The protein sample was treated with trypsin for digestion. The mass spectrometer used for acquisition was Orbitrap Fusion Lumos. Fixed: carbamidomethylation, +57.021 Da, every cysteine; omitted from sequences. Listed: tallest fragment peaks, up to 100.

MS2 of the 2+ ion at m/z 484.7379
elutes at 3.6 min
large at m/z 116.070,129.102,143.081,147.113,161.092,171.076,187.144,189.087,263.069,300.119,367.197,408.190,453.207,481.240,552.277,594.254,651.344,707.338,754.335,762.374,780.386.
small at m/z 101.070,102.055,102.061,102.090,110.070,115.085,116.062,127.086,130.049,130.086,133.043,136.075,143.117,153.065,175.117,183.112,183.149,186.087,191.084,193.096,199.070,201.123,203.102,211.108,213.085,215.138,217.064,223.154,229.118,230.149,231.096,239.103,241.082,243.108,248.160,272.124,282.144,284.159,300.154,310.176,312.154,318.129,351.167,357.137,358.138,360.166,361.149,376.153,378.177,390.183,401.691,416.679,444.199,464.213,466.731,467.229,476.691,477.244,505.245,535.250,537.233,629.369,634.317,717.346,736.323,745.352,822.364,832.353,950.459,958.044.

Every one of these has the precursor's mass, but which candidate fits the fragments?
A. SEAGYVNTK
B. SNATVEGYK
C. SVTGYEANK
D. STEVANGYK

D, i.e. STEVANGYK. Match counts for b and y ions: 3 for A, 4 for B, 2 for C and 10 for D.

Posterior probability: 0.99
Fragment annotation: 780.386 = y_7, 651.344 = y_6, 552.277 = y_5, 161.092 = a_2, 171.076 = b_2-H2O, 189.087 = b_2, 300.119 = b_3-H2O, 147.113 = y_1, 129.102 = y_1-H2O, 367.197 = y_3, 762.374 = y_7-H2O, 481.240 = y_4, 822.364 = b_8, 102.055 = immonium E, 130.086 = y_1-NH3, 310.176 = y_2, 136.075 = immonium Y, 203.102 = int TE-CO, 535.250 = y_5-NH3, 201.123 = int EV-CO, 318.129 = b_3, 243.108 = int ANG, 464.213 = y_4-NH3, 213.085 = int TE-H2O, 282.144 = int EVA-H2O, 634.317 = y_6-NH3, 231.096 = int TE, 229.118 = int EV, 300.154 = int EVA, 211.108 = int EV-H2O, 186.087 = int AN
Another precursor seems to contribute: M(ox)DLGECTK (2+, m/z 485.20): 248.160 = y_2, 263.069 = b_2, 376.153 = b_3, 408.190 = y_3, 537.233 = y_4, 594.254 = y_5, 707.338 = y_6